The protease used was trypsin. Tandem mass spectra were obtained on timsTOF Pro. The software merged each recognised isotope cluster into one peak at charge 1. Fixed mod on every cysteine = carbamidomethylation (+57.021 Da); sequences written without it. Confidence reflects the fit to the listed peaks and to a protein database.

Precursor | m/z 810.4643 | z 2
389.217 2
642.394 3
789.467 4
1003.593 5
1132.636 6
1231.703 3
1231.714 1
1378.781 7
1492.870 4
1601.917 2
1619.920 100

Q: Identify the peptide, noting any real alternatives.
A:
* GALFVEK(+86.04)FIEKPR - 0.90

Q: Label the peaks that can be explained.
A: b4 at 389.22 | y5 at 642.39 | y6 at 789.47 | y7 at 1003.59 | y8 at 1132.64 | y9 at 1231.70 | y10 at 1378.78 | prec at 1619.92

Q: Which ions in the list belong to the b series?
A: b4.

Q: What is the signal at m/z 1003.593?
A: The peak at m/z 1003.593 is assigned to y7, which represents the last 7 residues (KFIEKPR), charge 1+.

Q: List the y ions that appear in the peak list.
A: y5, y6, y7, y8, y9 and y10.